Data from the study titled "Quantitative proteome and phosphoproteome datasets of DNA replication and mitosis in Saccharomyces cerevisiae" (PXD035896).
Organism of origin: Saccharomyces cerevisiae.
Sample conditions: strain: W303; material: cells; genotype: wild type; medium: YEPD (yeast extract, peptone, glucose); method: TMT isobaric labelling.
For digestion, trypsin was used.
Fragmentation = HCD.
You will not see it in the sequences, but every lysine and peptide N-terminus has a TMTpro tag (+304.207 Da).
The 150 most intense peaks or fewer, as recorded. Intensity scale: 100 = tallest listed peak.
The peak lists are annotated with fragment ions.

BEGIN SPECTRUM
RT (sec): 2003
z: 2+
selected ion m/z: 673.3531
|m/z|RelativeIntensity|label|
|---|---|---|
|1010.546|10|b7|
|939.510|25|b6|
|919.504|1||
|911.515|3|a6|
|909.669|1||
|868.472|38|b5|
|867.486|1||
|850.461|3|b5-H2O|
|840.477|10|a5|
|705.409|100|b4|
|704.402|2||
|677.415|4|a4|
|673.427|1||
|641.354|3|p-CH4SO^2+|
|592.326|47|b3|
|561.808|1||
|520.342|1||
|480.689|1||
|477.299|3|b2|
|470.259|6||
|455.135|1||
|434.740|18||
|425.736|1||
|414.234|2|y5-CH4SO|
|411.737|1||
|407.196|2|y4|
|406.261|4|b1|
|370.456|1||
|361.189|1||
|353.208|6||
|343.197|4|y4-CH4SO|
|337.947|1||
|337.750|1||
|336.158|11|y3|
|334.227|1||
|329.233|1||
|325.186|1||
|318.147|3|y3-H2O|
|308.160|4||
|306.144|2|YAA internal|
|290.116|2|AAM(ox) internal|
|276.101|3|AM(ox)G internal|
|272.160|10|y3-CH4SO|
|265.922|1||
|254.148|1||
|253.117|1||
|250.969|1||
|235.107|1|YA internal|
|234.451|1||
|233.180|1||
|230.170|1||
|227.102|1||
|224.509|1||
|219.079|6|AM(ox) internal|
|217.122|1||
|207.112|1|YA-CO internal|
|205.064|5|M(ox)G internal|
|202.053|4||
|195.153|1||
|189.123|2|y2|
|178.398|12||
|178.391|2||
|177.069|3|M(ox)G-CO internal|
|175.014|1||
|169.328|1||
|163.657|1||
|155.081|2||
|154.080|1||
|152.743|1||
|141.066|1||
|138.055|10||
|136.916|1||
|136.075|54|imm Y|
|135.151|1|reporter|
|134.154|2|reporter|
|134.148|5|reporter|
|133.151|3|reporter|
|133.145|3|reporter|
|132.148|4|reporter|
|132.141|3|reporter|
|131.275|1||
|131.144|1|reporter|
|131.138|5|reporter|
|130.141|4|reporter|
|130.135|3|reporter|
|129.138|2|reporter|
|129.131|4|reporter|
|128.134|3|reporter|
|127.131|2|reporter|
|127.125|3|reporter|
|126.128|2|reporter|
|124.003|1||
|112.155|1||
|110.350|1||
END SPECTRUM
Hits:
1. TADLYAAM(ox)GL (99%)
Modified residues: oxidation on M8
Molecular formula: C53[13C]7H97N11[15N]2O19S
Monoisotopic mass: 1344.6920 Da
Intensity explained: 80%
Bonds covered: 8 of 9
Termini: one end was not made by the enzyme